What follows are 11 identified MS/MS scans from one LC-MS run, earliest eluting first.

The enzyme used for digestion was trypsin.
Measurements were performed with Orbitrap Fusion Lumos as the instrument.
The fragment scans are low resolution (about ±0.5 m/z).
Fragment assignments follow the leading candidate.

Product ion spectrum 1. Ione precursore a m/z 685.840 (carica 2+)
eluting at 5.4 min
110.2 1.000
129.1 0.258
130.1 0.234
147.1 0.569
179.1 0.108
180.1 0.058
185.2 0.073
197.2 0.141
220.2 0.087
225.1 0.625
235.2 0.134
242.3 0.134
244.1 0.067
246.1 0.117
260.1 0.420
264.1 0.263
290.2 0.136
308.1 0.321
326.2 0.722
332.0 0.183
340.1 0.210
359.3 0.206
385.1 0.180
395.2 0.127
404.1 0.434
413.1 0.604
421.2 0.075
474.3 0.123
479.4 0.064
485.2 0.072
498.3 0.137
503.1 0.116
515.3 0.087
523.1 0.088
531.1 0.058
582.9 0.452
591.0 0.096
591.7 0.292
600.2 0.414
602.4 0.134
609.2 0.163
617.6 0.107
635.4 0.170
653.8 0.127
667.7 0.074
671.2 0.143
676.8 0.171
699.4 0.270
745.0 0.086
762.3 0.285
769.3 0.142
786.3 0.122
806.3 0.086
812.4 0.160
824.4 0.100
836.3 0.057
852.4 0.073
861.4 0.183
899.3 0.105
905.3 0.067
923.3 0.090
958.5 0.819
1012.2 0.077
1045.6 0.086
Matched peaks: 110.2: Imm-H, 129.1: y1-H2O, 147.1: y1, 260.1: y2, 308.1: b3-H2O, 326.2: b3, 359.3: y3, 385.1: a4, 395.2: b4-H2O, 413.1: b4, 474.3: y4, 523.1: y9(2+), 582.9: y10-H2O(2+), 591.7: y10(2+), 602.4: y5, 609.2: b6, 635.4: y11(2+), 676.8: prec-H2O(2+), 762.3: y6, 769.3: b7, 861.4: y7, 958.5: y8, 1045.6: y9
Proposed peptides:
  TSHSPVC[+57.0215]QDVLK - 99%
Modified residues: carbamidomethylation on C7
Molecular formula: C57H95N17O20S
Theoretical neutral mass: 1369.6660 Da
Cleavages seen: 11 of 11
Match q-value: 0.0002
Neutral mass: 1369.665 Da

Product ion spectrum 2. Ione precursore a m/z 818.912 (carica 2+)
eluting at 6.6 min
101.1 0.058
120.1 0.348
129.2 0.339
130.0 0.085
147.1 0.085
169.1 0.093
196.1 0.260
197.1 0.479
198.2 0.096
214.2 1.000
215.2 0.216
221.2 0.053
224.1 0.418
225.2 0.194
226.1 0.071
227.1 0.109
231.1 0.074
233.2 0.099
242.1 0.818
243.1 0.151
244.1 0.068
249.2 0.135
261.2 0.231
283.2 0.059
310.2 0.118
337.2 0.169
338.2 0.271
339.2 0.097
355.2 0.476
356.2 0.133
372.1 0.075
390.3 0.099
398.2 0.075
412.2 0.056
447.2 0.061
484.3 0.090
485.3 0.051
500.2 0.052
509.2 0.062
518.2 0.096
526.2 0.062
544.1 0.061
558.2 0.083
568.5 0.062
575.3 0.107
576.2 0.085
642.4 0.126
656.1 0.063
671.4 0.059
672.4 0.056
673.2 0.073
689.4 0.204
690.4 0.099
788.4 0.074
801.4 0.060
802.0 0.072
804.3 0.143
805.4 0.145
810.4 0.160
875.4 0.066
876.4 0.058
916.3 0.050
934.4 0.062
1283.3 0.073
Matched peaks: 101.1: a1, 120.1: Imm-F, 129.2: y1-H2O, 147.1: y1, 214.2: a2, 224.1: b2-H2O, 242.1: b2, 261.2: y2, 337.2: b3-H2O, 338.2: b3-NH3, 355.2: b3, 356.2: b3 isotope, 372.1: y3-H2O, 390.3: y3, 484.3: b4-H2O, 500.2: y4-H2O, 518.2: y4, 558.2: y5-NH3, 575.3: y5, 671.4: y6-H2O, 689.4: y6 or y12-H2O(2+), 804.3: y7, 916.3: y8-NH3
Proposed peptides:
  QLIFTTEDNGKENK - 99%
Modified residues: none
Molecular formula: C70H113N19O26
Theoretical neutral mass: 1635.8104 Da
Cleavages seen: 8 of 13
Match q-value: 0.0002
Neutral mass: 1635.809 Da

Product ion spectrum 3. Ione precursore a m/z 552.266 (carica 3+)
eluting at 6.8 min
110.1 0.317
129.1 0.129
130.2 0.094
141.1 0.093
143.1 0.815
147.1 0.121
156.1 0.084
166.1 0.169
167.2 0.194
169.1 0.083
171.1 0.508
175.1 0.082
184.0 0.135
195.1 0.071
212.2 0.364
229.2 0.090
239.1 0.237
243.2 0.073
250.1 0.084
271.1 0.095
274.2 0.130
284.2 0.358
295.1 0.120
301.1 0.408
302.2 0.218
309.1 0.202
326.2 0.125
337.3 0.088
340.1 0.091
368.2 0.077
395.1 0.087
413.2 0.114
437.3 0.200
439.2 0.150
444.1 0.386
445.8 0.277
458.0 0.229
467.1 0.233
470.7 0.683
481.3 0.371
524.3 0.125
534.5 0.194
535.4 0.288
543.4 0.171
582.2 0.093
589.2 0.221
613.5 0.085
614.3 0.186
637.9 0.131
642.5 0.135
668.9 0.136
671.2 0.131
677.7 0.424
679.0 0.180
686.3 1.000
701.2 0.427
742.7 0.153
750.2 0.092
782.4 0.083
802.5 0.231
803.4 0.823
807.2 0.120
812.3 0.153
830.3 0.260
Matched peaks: 110.1: Imm-H, 129.1: y1-H2O, 143.1: a2, 147.1: y1, 171.1: b2, 284.2: y2 or b3, 413.2: b8(2+), 444.1: y3, 614.3: y5, 637.9: y11(2+), 686.3: y12(2+) or b13(2+), 701.2: y6, 830.3: y7
Proposed peptides:
  GLLPNNSEESGIC[+57.0215]HK - 99%
Modified residues: carbamidomethylation on C13
Molecular formula: C68H111N21O25S
Theoretical neutral mass: 1653.7781 Da
Cleavages seen: 7 of 14
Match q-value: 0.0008
Neutral mass: 1653.776 Da

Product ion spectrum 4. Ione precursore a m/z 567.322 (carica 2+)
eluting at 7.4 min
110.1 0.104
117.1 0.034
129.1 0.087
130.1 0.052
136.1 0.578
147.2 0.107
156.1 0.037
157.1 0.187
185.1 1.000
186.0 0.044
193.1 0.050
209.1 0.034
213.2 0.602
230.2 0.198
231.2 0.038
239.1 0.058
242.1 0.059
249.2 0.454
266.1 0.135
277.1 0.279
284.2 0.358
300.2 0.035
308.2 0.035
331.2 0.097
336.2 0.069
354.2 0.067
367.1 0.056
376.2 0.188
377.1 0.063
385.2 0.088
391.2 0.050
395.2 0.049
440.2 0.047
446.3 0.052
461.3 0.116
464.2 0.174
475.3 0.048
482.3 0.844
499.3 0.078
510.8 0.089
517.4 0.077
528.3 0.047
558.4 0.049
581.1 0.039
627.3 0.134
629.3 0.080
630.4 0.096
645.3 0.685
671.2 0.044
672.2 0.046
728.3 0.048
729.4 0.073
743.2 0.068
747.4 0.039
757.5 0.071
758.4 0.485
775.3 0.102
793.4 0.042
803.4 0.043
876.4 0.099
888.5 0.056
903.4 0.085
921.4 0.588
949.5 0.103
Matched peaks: 110.1: Imm-H, 129.1: y1-H2O, 136.1: Imm-Y, 147.2: y1, 185.1: a2, 213.2: b2, 266.1: y2-H2O, 284.2: y2, 367.1: y3-H2O, 376.2: b3, 377.1: b3 isotope, 385.2: y3, 461.3: y7(2+) or a4, 464.2: y4-H2O, 482.3: y4, 558.4: prec-H2O(2+), 627.3: y5-H2O, 645.3: y5, 758.4: y6, 903.4: y7-H2O, 921.4: y7
Proposed peptides:
  VLYLYPTHK - 99%
Modified residues: none
Molecular formula: C56H84N12O13
Theoretical neutral mass: 1132.6281 Da
Cleavages seen: 7 of 8
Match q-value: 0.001
Neutral mass: 1132.629 Da

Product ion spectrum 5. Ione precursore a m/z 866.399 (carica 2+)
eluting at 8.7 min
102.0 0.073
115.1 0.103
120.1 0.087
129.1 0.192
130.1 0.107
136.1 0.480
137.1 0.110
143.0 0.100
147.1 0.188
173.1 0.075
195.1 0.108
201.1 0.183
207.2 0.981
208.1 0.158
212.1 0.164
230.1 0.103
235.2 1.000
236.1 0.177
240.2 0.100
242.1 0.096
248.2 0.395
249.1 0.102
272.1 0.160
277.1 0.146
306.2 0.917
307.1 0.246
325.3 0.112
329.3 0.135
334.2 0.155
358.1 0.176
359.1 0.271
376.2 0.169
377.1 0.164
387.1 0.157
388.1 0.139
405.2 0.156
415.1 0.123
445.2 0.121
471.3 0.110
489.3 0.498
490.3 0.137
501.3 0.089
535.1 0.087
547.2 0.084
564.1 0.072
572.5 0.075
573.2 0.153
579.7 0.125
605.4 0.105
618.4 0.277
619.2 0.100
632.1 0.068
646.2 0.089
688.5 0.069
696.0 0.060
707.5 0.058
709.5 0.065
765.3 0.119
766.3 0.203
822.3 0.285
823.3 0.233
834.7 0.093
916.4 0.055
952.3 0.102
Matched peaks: 120.1: Imm-F, 129.1: y1-H2O, 136.1: Imm-Y, 147.1: y1, 207.2: a2, 230.1: y2-H2O, 235.2: b2, 248.2: y2, 306.2: b3, 359.1: b4-H2O or y3-NH3, 376.2: y3, 377.1: b4, 489.3: y4, 490.3: y4 isotope, 618.4: y5, 619.2: y5 isotope, 765.3: y6
Proposed peptides:
  AYAAEQM[+15.9949]EGFELQTK - 99%
Modified residues: oxidation on M7
Molecular formula: C75H114N18O27S
Theoretical neutral mass: 1730.7822 Da
Cleavages seen: 9 of 14
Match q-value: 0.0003
Neutral mass: 1730.783 Da

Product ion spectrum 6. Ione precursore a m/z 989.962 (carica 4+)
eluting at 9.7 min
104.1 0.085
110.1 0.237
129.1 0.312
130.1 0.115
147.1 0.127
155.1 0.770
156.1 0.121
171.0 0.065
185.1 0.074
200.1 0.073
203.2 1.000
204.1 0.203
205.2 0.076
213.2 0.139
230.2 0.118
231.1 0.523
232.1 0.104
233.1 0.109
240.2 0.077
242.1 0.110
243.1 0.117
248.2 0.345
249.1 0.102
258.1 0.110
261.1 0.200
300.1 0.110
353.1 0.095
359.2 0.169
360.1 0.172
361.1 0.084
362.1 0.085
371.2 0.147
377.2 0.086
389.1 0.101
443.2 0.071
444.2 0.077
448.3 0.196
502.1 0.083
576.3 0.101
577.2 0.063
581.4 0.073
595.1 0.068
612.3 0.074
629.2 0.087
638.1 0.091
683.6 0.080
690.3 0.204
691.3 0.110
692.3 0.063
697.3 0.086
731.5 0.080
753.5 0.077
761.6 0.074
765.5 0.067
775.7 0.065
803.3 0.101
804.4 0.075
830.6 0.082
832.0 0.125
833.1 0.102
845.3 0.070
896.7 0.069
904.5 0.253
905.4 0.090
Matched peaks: 104.1: Imm-M, 110.1: Imm-H, 129.1: y1-H2O, 147.1: y1, 203.2: a2, 213.2: b2-H2O, 231.1: b2, 248.2: y2, 359.2: y3-H2O, 360.1: b3, 377.2: y3, 443.2: b4-H2O, 448.3: y4, 576.3: y5, 581.4: y10(2+), 638.1: y11(2+), 690.3: y6, 691.3: y6 isotope, 832.0: y14(2+), 896.7: y15(2+), 904.5: y8, 905.4: y8 isotope
Proposed peptides:
  VMETSAQSSGDHQEQHVSVQEMQELKETLNQAETK - 90%
Modified residues: none
Molecular formula: C161H262N48O64S2
Theoretical neutral mass: 3955.8164 Da
Cleavages seen: 13 of 34
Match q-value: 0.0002
Neutral mass: 3955.819 Da

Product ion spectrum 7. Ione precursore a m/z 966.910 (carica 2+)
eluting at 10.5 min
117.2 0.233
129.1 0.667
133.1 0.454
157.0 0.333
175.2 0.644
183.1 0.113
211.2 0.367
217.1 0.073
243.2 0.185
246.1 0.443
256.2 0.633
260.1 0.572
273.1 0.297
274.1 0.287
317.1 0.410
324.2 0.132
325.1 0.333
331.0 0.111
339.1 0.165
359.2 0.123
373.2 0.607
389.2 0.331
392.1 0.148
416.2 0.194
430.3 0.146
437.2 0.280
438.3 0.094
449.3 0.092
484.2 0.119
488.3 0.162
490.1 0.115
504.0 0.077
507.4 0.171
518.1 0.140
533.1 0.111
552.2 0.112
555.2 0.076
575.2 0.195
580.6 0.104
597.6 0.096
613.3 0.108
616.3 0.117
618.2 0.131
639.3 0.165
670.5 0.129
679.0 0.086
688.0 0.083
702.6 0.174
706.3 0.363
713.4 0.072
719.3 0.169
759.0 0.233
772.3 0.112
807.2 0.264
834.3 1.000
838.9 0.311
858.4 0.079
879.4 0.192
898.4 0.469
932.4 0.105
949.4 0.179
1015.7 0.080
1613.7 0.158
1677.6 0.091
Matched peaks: 129.1: a2, 157.0: b2, 175.2: y1, 256.2: b3, 273.1: y2-NH3, 416.2: b4, 437.2: y3, 438.3: y3 isotope, 507.4: y8(2+), 552.2: y4, 616.3: a6, 639.3: y5, 898.4: y7, 1677.6: y13
Proposed peptides:
  GVVC[+57.0215]IDEFDKMSDM[+15.9949]DR - 99%
Modified residues: carbamidomethylation on C4 and oxidation on M14
Molecular formula: C78H125N21O30S3
Theoretical neutral mass: 1931.8063 Da
Cleavages seen: 9 of 15
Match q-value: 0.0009
Neutral mass: 1931.805 Da

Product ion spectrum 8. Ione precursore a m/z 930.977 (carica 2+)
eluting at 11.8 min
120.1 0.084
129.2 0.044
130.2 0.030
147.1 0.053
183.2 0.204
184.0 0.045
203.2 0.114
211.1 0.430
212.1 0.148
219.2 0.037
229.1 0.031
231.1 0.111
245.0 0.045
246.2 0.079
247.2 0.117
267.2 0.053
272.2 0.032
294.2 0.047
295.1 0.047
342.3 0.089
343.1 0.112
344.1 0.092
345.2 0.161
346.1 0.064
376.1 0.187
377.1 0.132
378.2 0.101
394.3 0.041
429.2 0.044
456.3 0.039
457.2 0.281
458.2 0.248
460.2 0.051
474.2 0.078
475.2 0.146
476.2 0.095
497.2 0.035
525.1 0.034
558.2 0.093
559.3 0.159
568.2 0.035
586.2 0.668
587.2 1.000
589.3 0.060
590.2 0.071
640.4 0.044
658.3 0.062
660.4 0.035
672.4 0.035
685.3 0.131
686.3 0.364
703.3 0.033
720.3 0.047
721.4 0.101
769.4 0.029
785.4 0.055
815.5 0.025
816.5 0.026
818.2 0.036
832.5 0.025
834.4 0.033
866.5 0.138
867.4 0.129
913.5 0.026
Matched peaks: 120.1: Imm-F, 129.2: y1-H2O, 147.1: y1, 203.2: a2, 231.1: b2, 294.2: y2, 497.2: a4, 525.1: b4, 672.4: y5, 769.4: y6, 866.5: y7 or b7
Proposed peptides:
  MVFFVQNEPPHQIFK - 90%
Modified residues: none
Molecular formula: C89H129N21O21S
Theoretical neutral mass: 1859.9393 Da
Cleavages seen: 6 of 14
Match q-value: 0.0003
Neutral mass: 1859.939 Da

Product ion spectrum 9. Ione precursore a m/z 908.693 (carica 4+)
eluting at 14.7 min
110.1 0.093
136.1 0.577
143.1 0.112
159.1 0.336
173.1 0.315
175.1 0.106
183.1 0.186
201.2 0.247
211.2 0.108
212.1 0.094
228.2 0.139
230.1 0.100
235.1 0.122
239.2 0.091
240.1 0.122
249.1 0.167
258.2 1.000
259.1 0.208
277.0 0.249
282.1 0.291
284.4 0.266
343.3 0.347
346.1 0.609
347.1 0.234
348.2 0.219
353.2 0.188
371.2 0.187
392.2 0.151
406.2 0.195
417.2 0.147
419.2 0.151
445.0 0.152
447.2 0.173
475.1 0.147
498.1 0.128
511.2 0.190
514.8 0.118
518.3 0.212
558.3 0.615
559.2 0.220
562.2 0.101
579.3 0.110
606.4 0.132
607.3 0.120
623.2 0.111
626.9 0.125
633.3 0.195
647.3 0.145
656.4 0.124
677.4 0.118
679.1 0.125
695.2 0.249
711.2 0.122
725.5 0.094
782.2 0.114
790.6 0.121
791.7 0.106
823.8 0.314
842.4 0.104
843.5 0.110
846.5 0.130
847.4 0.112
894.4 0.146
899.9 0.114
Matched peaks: 110.1: Imm-H, 136.1: Imm-Y, 159.1: Imm-W, 173.1: a2, 175.1: y1, 183.1: b2-H2O, 201.2: b2, 230.1: a3, 240.1: b3-H2O, 258.2: b3, 346.1: y3, 353.2: b4-H2O, 371.2: b4, 558.3: y5, 559.2: y5 isotope, 626.9: y10(2+), 677.4: y11(2+) or y6-H2O, 695.2: y6, 842.4: y7
Proposed peptides:
  SLGLYAWDDGSPLALLGGHQGGITHLC[+57.0215]FHPDGNR - 90%
Modified residues: carbamidomethylation on C27
Molecular formula: C161H239N47O48S
Theoretical neutral mass: 3630.7426 Da
Cleavages seen: 9 of 33
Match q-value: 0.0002
Neutral mass: 3630.743 Da

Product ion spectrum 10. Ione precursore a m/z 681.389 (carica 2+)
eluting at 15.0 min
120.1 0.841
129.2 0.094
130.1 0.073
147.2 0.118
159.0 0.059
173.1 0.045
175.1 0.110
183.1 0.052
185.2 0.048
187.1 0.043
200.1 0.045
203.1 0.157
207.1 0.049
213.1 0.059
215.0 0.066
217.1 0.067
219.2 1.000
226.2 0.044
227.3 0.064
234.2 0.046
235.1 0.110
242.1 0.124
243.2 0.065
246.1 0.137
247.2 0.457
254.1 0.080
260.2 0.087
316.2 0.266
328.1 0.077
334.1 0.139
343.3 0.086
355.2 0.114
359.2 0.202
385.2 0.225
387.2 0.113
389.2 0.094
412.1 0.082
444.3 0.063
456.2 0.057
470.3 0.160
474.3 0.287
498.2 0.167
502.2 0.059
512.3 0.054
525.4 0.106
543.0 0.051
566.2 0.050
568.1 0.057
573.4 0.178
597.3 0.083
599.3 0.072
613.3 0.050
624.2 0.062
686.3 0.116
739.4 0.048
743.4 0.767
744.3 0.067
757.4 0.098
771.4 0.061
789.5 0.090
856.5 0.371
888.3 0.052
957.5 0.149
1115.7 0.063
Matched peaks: 129.2: y1-H2O, 147.2: y1, 175.1: a2, 185.2: b2-H2O, 203.1: b2, 217.1: y2-NH3, 234.2: y2, 316.2: b3, 385.2: b4-H2O, 456.2: b5-H2O, 474.3: b5, 573.4: y5, 789.5: y7
Proposed peptides:
  MALSAVSELILSK - 90%
Modified residues: none
Molecular formula: C60H108N14O19S
Theoretical neutral mass: 1360.7636 Da
Cleavages seen: 7 of 12
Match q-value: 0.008
Neutral mass: 1360.763 Da

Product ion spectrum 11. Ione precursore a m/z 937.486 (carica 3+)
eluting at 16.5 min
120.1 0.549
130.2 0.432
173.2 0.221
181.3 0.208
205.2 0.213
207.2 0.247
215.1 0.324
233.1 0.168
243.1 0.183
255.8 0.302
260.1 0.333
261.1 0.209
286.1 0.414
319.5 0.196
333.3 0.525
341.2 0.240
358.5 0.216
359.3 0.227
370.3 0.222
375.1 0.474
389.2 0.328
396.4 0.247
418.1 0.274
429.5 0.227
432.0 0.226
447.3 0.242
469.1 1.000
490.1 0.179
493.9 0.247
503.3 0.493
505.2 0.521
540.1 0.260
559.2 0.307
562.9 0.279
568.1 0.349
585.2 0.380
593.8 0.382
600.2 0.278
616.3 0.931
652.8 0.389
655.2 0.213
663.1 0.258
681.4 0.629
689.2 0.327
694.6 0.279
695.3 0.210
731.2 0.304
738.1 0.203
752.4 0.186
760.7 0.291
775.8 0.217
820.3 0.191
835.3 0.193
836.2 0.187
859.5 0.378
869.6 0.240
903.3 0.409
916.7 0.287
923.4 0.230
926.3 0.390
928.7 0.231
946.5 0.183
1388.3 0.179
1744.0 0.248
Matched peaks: 120.1: Imm-F, 243.1: y2-NH3, 260.1: y2, 341.2: b7(2+), 375.1: y3, 469.1: b5, 503.3: y4, 540.1: a6, 568.1: b6, 593.8: b12(2+), 616.3: y5, 681.4: b7, 694.6: b14(2+), 752.4: b8, 835.3: b9-H2O, 928.7: y16(2+)
Proposed peptides:
  RGPTGVIATTMTDSFLTGQM[+15.9949]LLQDLK - 85%
  RGPTGVIATTM[+15.9949]TDSFLTGQMLLQDLK - 5%
Modified residues: oxidation on M20
Molecular formula: C121H204N32O40S2
Theoretical neutral mass: 2809.4354 Da
Cleavages seen: 11 of 25
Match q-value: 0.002
Neutral mass: 2809.436 Da